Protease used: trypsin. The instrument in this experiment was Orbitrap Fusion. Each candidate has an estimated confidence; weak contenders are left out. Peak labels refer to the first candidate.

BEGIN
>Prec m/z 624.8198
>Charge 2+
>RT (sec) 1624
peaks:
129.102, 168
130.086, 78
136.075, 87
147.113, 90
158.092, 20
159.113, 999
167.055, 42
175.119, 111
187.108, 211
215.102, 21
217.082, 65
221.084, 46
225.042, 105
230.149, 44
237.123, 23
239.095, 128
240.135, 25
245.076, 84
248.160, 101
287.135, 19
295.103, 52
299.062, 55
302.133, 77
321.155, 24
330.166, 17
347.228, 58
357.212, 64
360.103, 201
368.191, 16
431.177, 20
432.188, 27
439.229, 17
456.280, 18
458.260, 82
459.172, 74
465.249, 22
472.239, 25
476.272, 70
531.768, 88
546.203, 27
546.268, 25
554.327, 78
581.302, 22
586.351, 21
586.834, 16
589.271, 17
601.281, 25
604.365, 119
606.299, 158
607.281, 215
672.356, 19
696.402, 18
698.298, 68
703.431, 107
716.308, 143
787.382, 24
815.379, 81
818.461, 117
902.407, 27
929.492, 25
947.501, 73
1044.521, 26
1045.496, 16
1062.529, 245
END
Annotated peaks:
mz,ion
147.113,y1+ +K
248.160,y2+ +T
347.228,y3+ +V
476.272,y4+ +E
604.365,y5+ +K
703.431,y6+ +V
818.461,y7+ +D
947.501,y8+ +E
1062.529,y9+ +D
531.768,y9++
581.302,y10++ +V
187.108,b2+ +SV
302.133,b3+ +D
431.177,b4+ +E
546.203,b5+ +D
902.407,b8+ +VKE
129.102,y1-H2O+
130.086,y1-NH3+
230.149,y2-H2O+
458.260,y4-H2O+
586.351,y5-H2O+
929.492,y8-H2O+
465.249,y8-H2O++
1044.521,y9-H2O+
1045.496,y9-NH3+
159.113,a2+
215.102,internal VD
217.082,internal DE-CO
245.076,internal DE
330.166,internal EVT
357.212,internal VKE
360.103,internal DED
456.280,internal VKEV
459.172,internal VDED
472.239,internal EDVK
Top candidate: SVDEDVKEVTK
Chance of being right: 0.99
Modifications: none; Error: +0.4 ppm; Matched intensity: 68%; Precursor neutral mass: 1247.625 Da